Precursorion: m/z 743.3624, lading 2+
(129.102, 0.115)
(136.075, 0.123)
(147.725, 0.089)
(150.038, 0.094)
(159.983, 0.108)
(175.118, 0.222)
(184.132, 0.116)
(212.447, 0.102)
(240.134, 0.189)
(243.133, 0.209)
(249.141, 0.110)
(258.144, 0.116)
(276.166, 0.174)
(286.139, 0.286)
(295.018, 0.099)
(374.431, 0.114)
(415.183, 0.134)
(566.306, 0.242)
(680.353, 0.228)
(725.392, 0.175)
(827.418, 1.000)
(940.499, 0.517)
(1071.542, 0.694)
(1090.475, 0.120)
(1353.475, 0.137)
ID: GDLEMIFNPFFR - near certain
PTMs: none | Theoretical neutral mass: 1484.7122 Da | Cleavages seen: 7 of 11 | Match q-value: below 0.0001 | Observed mass: 1484.710 Da
Fragment annotation: 175.118 = y1; 243.133 = int LE; 258.144 = a3; 286.139 = b3; 415.183 = b4; 566.306 = y4; 680.353 = y5; 827.418 = y6; 940.499 = y7; 1071.542 = y8

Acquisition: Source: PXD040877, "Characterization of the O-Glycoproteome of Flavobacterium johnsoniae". Origin (species): Flavobacterium johnsoniae UW101. The sample: strain: UW101; extract: SDS-PAGE gel bands, trypsin digest. Enzyme used for proteolysis: trypsin. Instrument = Orbitrap Fusion Lumos.